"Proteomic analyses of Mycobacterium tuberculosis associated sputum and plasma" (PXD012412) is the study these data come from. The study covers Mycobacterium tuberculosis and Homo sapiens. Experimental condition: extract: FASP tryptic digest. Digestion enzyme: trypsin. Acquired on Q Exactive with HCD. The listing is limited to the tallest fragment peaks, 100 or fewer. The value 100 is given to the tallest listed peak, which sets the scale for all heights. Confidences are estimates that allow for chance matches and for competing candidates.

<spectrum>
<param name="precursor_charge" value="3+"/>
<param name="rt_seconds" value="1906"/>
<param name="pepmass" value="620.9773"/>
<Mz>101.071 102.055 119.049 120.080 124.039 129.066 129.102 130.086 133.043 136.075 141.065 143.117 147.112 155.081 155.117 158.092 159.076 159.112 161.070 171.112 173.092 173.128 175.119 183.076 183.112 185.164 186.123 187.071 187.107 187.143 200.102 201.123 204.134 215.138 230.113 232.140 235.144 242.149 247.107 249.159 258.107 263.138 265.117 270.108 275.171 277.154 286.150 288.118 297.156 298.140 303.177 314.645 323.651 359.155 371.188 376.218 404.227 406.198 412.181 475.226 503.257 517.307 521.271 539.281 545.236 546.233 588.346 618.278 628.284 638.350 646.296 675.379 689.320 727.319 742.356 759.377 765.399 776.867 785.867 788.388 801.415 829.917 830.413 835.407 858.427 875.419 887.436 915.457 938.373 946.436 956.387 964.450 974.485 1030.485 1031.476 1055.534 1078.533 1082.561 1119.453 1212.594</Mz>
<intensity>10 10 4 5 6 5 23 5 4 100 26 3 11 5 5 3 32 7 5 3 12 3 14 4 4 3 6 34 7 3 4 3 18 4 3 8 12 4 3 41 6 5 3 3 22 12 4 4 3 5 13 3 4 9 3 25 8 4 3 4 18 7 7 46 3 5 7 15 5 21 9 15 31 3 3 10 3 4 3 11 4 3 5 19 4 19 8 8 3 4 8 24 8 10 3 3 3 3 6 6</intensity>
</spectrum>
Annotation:
ion	m/z
y1 +R	175.12
y2 +Q	303.18
y4 +AE	503.26
y5 +D	618.28
y6 +A	689.32
y7 +V	788.39
y8 +S	875.42
y9 +V	974.49
b5	646.30
b5 2+	323.65
b6 +L	759.38
b7 +Q	887.44
y1-NH3	158.09
y2-NH3	286.15
b2-H2O 2+	120.08
b5-H2O	628.28
b5-H2O 2+	314.65
b6-NH3	742.36
b6-H2O 2+	371.19
b9-H2O	1055.53
internal ADA	258.11
imm. Q	101.07
imm. E	102.06
imm. C(cam)	133.04
Proposed peptide: KQC(cam)QTLQVSVADAEQR
Conf.: 0.99
Mods: carbamidomethylation on C3
Precursor error: -3.2 ppm
Intensity explained: 22%
Bond coverage: 10 of 15
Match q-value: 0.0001
Precursor neutral mass: 1859.910 Da